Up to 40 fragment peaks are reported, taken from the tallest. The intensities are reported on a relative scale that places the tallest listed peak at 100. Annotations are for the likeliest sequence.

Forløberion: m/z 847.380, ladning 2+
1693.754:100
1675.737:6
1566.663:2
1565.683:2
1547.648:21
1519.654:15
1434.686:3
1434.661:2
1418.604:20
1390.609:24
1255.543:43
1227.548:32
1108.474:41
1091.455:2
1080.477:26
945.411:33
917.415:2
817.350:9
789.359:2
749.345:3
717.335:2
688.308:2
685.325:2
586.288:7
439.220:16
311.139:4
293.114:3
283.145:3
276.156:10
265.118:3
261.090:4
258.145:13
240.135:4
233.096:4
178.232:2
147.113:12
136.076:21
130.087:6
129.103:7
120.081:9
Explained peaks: 120.081 is Imm-F, 129.103 is y1-H2O+, 130.087 is y1-NH3+, 136.076 is Imm-Y, 147.113 is y1+, 233.096 is a2+, 258.145 is y2-H2O+, 261.090 is b2+, 265.118 is internal YE-CO, 276.156 is y2+, 283.145 is internal YF-CO, 293.114 is internal YE, 311.139 is internal YF, 439.220 is y3+, 586.288 is y4+, 688.308 is b6+, 717.335 is y11++, 749.345 is y5+, 789.359 is a7+, 817.350 is b7+, 917.415 is a8+, 945.411 is b8+, 1080.477 is a9+, 1091.455 is b9-NH3+, 1108.474 is b9+, 1227.548 is a10+, 1255.543 is b10+, 1390.609 is a11+, 1418.604 is b11+, 1519.654 is a12+, 1547.648 is b12+, 1693.754 is precursor+
Interpretation: MEAAREEQYFYEK
Assignment confidence: confident, 99%
PTMs: none
Monoisotopic mass: 1692.7454 Da
Cleavages seen: 8 of 12
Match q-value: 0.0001
Protein's organism: Trichoplusia ni
Precursor neutral mass: 1692.745 Da
Residues the ladder does not order: M1-E2, A3-E6

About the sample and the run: Organisms in this study: Spodoptera frugiperda and Trichoplusia ni. Recorded for this sample: strain: High Five; material: cells; extract: tryptic peptides, high pH reversed-phase prefractionated; method: MaxQuant Andromeda peak list, HCD FTMS. Digestion was done with trypsin. Fragments with a clear isotope pattern were recalculated as singly charged ions.